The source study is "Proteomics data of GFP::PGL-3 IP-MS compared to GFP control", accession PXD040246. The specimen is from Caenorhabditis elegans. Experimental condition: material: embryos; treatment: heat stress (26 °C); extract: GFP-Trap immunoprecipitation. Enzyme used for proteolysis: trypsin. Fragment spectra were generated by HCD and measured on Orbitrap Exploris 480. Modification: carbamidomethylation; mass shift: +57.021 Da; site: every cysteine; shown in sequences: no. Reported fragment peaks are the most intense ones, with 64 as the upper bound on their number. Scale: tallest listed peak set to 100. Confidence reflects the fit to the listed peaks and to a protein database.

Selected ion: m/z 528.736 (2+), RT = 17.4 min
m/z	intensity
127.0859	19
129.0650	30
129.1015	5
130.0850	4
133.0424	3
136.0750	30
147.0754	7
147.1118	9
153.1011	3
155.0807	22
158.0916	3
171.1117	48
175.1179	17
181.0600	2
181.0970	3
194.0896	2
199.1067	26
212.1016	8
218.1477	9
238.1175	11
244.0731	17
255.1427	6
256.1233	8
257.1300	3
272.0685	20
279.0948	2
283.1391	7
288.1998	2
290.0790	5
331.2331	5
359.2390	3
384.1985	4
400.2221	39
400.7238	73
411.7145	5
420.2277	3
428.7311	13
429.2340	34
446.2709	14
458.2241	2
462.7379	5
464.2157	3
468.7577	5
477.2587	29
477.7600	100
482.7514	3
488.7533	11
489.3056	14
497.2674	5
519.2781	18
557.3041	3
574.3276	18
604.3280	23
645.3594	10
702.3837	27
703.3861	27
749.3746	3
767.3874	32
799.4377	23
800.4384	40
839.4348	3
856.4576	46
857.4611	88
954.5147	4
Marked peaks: [(147.1118, "y1 +K"), (218.1477, "y2 +A"), (331.2331, "y3 +L"), (489.3056, "y5 +GT"), (604.3280, "y6 +D"), (767.3874, "y7 +Y"), (384.1985, "y7++"), (464.2157, "y8++ +C"), (290.0790, "b2 +EC"), (129.1015, "y1-H2O"), (130.0850, "y1-NH3"), (749.3746, "y7-H2O"), (272.0685, "b2-H2O"), (133.0424, "imm C(cam)"), (136.0750, "imm Y")]
Peptide: ECYDGTLAK (strong)
Monoisotopic mass: 1055.4594 Da
Bond coverage: 7 of 8
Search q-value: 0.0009
From protein: Glycolipid transfer protein domain-containing protein (tag-296, A0A3P6NP42)
Residues: 149-157
Stretches of unproven order: G5-T6